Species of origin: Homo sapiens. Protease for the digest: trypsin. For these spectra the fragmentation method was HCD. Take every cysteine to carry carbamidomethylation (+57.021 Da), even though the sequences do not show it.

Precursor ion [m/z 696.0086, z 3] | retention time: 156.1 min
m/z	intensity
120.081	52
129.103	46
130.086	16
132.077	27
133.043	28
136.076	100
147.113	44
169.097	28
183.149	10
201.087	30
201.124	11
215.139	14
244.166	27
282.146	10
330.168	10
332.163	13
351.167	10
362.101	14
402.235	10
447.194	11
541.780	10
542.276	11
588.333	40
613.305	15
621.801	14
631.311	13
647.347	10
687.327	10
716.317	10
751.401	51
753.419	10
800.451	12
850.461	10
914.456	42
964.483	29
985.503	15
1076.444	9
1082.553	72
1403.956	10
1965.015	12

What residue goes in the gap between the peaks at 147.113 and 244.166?
With a residue mass of 97.053, proline (P) matches the gap of 97.053.

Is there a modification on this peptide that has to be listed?
None.

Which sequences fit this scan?
EAVSMLVNCPAYYSVSAPK - secure

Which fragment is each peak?
129.10 = y1-H2O; 130.09 = y1-NH3; 133.04 = immonium C(cam); 136.08 = immonium Y; 147.11 = y1; 169.10 = int(PA); 201.09 = b2; 244.17 = y2; 282.15 = b3-H2O; 332.16 = int(SML); 402.24 = y4; 541.78 = y10++; 588.33 = y6; 613.31 = b6-H2O; 621.80 = y11++; 631.31 = b6; 751.40 = y7; 914.46 = y8; 985.50 = y9; 1082.55 = y10

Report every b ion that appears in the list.
b2 and b6.

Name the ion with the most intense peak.
The peak at m/z 136.076 belongs to immonium Y, i.e. the immonium ion of tyrosine.